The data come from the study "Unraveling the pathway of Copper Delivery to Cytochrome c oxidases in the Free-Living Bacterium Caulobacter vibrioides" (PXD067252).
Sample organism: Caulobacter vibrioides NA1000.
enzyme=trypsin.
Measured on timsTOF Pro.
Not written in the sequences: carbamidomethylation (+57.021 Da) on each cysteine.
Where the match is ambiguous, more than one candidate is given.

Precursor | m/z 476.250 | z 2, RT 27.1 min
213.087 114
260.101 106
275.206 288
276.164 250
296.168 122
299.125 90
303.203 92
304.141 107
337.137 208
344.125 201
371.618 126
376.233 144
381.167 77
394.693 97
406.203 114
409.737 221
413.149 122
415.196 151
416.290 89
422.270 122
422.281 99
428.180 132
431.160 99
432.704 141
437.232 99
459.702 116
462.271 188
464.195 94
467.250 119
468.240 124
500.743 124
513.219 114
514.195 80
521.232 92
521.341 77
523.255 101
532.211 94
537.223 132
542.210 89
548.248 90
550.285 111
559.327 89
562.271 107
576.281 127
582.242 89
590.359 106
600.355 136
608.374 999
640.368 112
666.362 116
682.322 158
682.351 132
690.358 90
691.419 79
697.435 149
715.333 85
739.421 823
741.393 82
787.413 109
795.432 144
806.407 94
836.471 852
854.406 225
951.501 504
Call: DPMSVFKK [0.99]
Elemental formula: C43H70N10O12S; Matched intensity: 47%; Bond coverage: 6 of 7; Source protein: DUF2939 domain-containing protein (CCNA_02608, A0A0H3CA78); Protein positions: 79-86; Protein's organism: Caulobacter vibrioides; Neutral mass: 950.485 Da; Stretches of unproven order: none
Peak assignments: 213.087: b2; 275.206: y2; 344.125: b3; 394.693: b7-NH3 2+; 409.737: y7-H2O 2+; 413.149: b4-H2O; 422.281: y3; 431.160: b4; 462.271: int SVFK; 467.250: prec-H2O 2+; 521.341: y4; 562.271: int PMSVF; 590.359: y5-H2O; 608.374: y5; 739.421: y6; 836.471: y7; 951.501: prec